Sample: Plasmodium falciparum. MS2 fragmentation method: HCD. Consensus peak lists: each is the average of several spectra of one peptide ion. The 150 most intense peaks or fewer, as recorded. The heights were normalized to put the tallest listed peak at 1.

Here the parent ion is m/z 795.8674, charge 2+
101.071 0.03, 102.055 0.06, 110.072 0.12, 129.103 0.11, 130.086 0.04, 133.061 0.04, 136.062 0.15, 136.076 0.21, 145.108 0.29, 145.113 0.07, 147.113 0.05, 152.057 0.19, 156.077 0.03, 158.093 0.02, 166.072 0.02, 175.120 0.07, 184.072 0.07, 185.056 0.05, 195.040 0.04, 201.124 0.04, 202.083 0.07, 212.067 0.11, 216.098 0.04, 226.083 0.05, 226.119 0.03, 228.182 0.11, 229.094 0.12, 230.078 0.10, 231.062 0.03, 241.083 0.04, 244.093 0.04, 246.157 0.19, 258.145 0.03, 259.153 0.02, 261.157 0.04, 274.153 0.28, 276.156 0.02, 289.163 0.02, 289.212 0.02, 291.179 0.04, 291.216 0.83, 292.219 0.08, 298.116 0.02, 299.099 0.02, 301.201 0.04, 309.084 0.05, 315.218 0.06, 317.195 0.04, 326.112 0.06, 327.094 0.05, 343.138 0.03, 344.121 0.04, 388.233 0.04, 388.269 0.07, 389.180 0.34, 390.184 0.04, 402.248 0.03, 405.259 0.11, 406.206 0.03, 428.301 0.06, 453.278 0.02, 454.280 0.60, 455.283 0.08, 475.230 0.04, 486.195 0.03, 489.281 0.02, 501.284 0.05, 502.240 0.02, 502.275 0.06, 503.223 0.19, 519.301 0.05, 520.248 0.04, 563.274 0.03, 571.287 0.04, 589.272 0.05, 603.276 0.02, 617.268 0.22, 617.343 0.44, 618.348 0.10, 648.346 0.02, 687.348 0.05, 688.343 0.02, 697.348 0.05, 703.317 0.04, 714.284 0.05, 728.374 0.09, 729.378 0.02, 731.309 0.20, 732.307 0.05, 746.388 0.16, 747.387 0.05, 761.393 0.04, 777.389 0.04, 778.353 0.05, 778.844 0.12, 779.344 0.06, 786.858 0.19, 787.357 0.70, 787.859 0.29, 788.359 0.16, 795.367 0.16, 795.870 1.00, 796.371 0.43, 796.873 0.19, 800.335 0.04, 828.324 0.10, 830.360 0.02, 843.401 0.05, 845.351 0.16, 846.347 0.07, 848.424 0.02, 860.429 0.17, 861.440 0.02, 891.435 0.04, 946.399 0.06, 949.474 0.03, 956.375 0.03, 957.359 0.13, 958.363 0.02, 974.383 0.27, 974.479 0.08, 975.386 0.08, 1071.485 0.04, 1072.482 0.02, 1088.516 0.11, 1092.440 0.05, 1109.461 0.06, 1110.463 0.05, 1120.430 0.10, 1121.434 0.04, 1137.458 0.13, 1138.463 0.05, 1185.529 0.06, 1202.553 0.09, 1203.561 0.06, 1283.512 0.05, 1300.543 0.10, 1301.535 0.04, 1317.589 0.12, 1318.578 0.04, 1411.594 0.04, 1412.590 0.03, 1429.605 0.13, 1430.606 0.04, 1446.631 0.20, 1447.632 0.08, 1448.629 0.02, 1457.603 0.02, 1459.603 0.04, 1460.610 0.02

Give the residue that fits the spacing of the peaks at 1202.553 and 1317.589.
The spacing comes out at 115.036. That corresponds to aspartate (D), residue mass 115.027.

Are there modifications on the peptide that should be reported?
Yes. To report: an iTRAQ 4-plex tag on the N-terminus and an iTRAQ 4-plex tag on K10.

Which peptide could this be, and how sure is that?
  (+144.10)-EDNNNNEYYK(+144.10) - 99%

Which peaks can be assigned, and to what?
102.055 (imm(E)), 136.076 (imm(Y)), 145.108 (intact tag), 202.083 (internal DN-CO), 216.098 (internal NE-CO), 226.083 (internal NE-H2O), 229.094 (internal NN), 230.078 (internal DN), 244.093 (internal NE), 246.157 (a1), 274.153 (b1), 291.216 (y1), 292.219 (y1 iso1), 343.138 (internal NNN), 344.121 (internal DNN), 389.180 (b2), 390.184 (b2 iso1), 454.280 (y2), 455.283 (y2 iso1), 475.230 (a3), 486.195 (b3-NH3), 503.223 (b3), 589.272 (a4), 617.268 (b4), 617.343 (y3), 618.348 (y3 iso1), 703.317 (a5), 714.284 (b5-NH3), 728.374 (y4-H2O), 729.378 (y4-H2O iso1), 731.309 (b5), 732.307 (b5 iso1), 746.388 (y4), 747.387 (y4 iso1), 786.858 (precursor-H2O++), 787.357 (precursor-NH3++), 787.859 (precursor-NH3++ iso1), 788.359 (precursor-NH3++ iso2), 795.870 (precursor++), 796.371 (precursor++ iso1), 796.873 (precursor++ iso2), 828.324 (b6-NH3), 843.401 (y5-NH3), 845.351 (b6), 846.347 (b6 iso1), 860.429 (y5), 861.440 (y5 iso1), 957.359 (b7-NH3), 958.363 (b7-NH3 iso1), 974.479 (y6), 1071.485 (y7-NH3), 1072.482 (y7-NH3 iso1), 1088.516 (y7), 1109.461 (a8), 1110.463 (a8 iso1), 1120.430 (b8-NH3), 1121.434 (b8-NH3 iso1), 1137.458 (b8), 1138.463 (b8 iso1), 1185.529 (y8-NH3), 1202.553 (y8), 1203.561 (y8 iso1), 1317.589 (y9), 1318.578 (y9 iso1)